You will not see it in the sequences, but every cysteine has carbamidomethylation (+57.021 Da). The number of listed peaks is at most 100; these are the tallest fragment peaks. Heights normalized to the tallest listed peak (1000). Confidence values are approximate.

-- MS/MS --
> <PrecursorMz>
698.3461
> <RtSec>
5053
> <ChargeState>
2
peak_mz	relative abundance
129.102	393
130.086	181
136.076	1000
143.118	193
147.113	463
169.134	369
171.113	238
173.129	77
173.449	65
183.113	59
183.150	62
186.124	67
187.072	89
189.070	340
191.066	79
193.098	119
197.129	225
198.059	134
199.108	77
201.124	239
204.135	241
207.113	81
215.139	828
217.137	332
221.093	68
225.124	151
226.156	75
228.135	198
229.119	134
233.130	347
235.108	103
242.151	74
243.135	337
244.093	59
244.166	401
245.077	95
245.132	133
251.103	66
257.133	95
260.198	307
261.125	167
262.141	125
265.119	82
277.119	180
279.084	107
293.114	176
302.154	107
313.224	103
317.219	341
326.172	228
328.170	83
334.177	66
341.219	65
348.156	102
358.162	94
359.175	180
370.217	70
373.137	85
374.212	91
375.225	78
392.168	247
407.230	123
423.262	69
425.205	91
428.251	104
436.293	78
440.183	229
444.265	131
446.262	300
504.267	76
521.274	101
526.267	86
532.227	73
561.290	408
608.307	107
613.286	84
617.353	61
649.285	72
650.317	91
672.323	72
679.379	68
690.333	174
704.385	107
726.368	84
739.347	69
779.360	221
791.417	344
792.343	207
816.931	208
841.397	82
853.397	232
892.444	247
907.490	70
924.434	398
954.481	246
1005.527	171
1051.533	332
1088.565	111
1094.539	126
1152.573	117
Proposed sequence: MGLGIAYEN[+0.9840]ELGK
Probability: 99%
Other candidates: none in contention
Formula: C61H98N14O21S
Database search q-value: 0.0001
From protein: Autotransporter beta-domain protein (HMPREF0397_1283, D5RDJ8)
Fragment annotation: immonium Y at 136.076, y1 at 147.113, y5 at 561.290, y8 at 924.434, y1-H2O at 129.102, y3 at 317.219, b2 at 189.070, y4 at 446.262, y2 at 204.135, y7 at 853.397, internal GLG at 228.135, y1-NH3 at 130.086, b4 at 359.175, y6 at 690.333, y10 at 1094.539, b3 at 302.154, y4-H2O at 428.251, internal N[+0.9840]EL at 358.162, internal GIA at 242.151, y6-H2O at 672.323, y2-H2O at 186.124, internal GLGI at 341.219

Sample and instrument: The sample was sourced from Fusobacterium nucleatum subsp. nucleatum ATCC 23726. Sample conditions: strain: ATCC 23726; material: cells; genome: NZ_CP028109.1. Protein digestion was performed with trypsin. Fragment spectra were generated by HCD and measured on Orbitrap Fusion.